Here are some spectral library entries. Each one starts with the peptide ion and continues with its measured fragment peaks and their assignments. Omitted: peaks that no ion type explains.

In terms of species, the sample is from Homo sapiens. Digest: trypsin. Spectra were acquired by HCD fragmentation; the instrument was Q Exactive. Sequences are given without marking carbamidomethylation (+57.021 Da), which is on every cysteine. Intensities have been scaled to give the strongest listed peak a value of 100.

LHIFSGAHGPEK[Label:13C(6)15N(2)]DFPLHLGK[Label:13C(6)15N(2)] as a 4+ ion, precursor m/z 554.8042
110.07 90 imm. H
120.08 55 imm. F
137.12 31 y1-H2O
155.08 4 internal GP
155.13 10 y1
212.15 14 y2
223.16 39 a2
233.16 14 internal IF-CO
235.11 7 internal FS
251.15 100 b2
261.16 4 internal IF
325.23 14 y3
336.72 12 y6++
348.20 8 internal PLH
364.23 17 b3
461.29 5 internal PLHL
462.29 15 y4
575.37 7 y5
672.43 22 y6
677.38 5 y12++
726.39 5 b7
819.50 7 y7
821.41 4 b15++
853.45 7 y16++
926.99 6 y17++
934.52 4 y8
Posterior probability: 99%